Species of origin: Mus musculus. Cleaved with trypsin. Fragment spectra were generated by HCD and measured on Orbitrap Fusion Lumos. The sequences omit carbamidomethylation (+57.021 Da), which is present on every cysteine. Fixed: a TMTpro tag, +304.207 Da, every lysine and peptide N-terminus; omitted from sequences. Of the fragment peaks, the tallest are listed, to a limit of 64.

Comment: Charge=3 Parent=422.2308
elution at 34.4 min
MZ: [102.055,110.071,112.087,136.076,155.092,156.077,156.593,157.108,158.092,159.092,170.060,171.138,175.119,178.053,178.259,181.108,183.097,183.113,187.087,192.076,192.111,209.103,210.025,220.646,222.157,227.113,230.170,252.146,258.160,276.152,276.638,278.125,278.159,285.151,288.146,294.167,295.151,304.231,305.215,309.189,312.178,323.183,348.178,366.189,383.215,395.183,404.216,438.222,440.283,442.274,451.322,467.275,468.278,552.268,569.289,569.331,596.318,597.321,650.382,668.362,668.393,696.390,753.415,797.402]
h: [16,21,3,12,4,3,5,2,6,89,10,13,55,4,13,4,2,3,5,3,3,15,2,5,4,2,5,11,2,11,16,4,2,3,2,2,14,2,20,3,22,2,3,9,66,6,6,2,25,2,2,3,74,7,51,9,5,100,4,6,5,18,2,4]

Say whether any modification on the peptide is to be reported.
No reportable modification.

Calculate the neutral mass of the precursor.
A neutral mass of 1263.671 Da follows from (m/z − 1.00728) × 3.

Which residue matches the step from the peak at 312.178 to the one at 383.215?
The gap equals 71.037 and corresponds to alanine (A), which has a residue mass of 71.037.

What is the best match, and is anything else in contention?
YEVWAHR - confident

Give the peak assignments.
E immonium = 102.055, H immonium = 110.071, R-NH3 immonium = 112.087, Y immonium = 136.076, y2++ = 156.593, y1-H2O = 157.108, y1-NH3 = 158.092, W immonium = 159.092, y1 = 175.119, internal AH-CO = 181.108, y3++ = 192.111, internal AH = 209.103, y4-NH3++ = 276.638, y4++ = 285.151, y2-H2O = 294.167, y2-NH3 = 295.151, intact tag = 305.215, y2 = 312.178, y3-NH3 = 366.189, y3 = 383.215, internal WAH = 395.183, a1 = 440.283, b1 = 468.278, y4-NH3 = 552.268, y4 = 569.289, a2 = 569.331, b2 = 597.321, y5 = 668.362, a3 = 668.393, b3 = 696.390, y6 = 797.402